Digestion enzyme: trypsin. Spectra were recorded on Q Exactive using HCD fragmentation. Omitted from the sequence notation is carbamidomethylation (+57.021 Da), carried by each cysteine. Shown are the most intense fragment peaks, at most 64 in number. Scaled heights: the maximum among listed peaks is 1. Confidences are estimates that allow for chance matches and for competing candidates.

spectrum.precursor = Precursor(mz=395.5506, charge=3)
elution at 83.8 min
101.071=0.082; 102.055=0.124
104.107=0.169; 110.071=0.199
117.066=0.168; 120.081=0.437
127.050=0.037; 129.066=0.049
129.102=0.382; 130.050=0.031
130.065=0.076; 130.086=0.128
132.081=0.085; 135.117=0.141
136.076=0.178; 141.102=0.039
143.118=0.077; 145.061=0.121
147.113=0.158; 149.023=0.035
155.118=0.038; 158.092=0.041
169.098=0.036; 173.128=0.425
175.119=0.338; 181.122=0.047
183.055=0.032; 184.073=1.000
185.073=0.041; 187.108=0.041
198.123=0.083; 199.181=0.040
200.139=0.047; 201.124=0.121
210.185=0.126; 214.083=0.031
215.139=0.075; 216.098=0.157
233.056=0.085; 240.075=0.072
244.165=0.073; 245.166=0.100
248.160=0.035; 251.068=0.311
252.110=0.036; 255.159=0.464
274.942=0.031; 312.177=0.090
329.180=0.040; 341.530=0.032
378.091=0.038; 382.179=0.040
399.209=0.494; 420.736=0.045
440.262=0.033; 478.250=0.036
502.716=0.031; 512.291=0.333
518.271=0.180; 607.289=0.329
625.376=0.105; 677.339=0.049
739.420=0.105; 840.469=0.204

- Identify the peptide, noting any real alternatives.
  * GSSITNLLSHR, 99%

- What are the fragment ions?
  110.071,immonium H
117.066,a2
127.050,b2-H2O
145.061,b2
158.092,y1-NH3
175.119,y1
214.083,b3-H2O
312.177,y2
329.180,ITN internal
382.179,y3-NH3
399.209,y3
420.736,y7 2+
512.291,y4
625.376,y5
739.420,y6
840.469,y7

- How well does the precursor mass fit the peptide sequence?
  The calculated m/z equals 395.5509; accordingly, the error equals -0.8 ppm.

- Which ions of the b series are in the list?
  b2.

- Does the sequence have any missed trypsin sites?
  It has none.